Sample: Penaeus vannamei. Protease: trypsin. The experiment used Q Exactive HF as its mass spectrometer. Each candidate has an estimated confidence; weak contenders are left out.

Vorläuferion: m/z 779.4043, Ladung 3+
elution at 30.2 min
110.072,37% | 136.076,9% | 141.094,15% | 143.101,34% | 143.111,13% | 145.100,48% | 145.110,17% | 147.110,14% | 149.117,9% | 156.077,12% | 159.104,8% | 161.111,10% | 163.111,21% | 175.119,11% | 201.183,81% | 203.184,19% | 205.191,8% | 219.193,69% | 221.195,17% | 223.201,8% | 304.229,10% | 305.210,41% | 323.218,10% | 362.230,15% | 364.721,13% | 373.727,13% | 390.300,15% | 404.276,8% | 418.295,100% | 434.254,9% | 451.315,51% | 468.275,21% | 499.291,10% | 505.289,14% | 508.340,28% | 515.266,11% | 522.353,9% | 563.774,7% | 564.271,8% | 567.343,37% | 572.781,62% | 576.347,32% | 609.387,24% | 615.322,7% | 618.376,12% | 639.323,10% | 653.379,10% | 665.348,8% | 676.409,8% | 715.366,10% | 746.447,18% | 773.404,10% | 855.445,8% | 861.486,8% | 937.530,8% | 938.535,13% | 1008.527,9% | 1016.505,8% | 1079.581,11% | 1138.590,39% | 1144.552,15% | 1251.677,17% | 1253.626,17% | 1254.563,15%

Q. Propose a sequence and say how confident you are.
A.
- [iTRAQ8plex]-GHTDSVQDIAFDHTGK[iTRAQ8plex] | almost certain

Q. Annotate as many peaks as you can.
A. 110.072 immonium H, 305.210 whole tag, 362.230 b1, 364.721 y4-H2O++, 373.727 y4++, 451.315 y1, 499.291 b2, 508.340 y2, 515.266 b7++, 563.774 b8-H2O++, 564.271 b8-NH3++, 572.781 b8++, 609.387 y3, 715.366 b4, 746.447 y4, 773.404 prec-H2O+++, 1079.581 y7, 1144.552 b8

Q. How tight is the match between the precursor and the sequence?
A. Compared with the calculated m/z (779.4079), the error amounts to -4.6 ppm.

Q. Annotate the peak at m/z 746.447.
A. The m/z 746.447 peak is y4, meaning the last 4 residues (HTGK), charge 1+.